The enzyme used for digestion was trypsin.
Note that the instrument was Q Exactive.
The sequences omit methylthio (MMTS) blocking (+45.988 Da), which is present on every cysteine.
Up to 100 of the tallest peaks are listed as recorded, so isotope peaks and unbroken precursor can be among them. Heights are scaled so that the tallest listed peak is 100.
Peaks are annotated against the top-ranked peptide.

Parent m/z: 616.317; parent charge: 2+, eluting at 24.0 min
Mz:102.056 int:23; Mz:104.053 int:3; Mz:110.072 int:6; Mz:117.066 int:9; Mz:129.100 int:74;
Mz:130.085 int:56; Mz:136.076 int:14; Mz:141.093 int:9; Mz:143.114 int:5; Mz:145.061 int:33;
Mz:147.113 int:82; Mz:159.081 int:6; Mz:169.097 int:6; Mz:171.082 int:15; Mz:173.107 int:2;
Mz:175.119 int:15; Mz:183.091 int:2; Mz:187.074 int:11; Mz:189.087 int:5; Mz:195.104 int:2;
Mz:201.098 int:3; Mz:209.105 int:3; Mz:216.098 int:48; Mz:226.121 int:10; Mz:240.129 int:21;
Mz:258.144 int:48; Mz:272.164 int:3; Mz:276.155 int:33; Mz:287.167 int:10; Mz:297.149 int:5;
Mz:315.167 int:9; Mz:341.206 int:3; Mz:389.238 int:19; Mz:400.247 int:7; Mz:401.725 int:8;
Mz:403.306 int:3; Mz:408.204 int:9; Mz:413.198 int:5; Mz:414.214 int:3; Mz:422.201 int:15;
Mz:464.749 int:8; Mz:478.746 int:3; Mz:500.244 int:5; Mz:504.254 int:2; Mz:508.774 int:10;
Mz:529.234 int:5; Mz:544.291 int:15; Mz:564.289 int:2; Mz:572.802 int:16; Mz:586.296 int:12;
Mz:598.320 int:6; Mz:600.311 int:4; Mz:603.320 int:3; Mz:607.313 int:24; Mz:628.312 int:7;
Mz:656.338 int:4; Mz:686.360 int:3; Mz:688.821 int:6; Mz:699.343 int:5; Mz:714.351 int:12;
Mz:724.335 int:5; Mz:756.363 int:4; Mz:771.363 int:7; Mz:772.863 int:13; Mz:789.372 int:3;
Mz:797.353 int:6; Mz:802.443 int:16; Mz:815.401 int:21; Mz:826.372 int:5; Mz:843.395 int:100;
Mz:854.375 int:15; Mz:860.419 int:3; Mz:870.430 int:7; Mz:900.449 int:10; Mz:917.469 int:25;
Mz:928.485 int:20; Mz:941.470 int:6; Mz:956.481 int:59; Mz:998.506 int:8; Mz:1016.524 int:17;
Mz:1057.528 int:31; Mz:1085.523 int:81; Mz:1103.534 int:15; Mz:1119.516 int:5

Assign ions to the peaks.
- 147.113: y1 +K
- 276.155: y2 +E
- 389.238: y3 +L
- 802.443: y6 +RQE
- 401.725: y6^2
- 917.469: y7 +D
- 508.774: y8^2 +V
- 544.291: y9^2 +A
- 572.802: y10^2 +G
- 145.061: b2 +SG
- 216.098: b3 +A
- 315.167: b4 +V
- 586.296: b6 +DR
- 714.351: b7 +Q
- 843.395: b8 +E
- 422.201: b8^2
- 956.481: b9 +L
- 478.746: b9^2
- 1085.523: b10 +E
- 130.085: y1-NH3
- 258.144: y2-H2O
- 900.449: y7-NH3
- 564.289: y10-NH3^2
- 826.372: b8-NH3
- 413.198: b8-H2O^2
- 117.066: a2
- 686.360: a7
- 815.401: a8
- 928.485: a9
- 1057.528: a10
- 607.313: precursor-H2O^2
- 529.234: int. DRQE
- 102.056: E immonium

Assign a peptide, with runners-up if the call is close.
{"SGAVDRQELEK": "secure, 99%"}

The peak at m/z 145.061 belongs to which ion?
The peak at m/z 145.061 is assigned to b2, which represents the first 2 residues (SG), charge 1+.

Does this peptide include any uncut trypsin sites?
Total missed: 1 (after R6).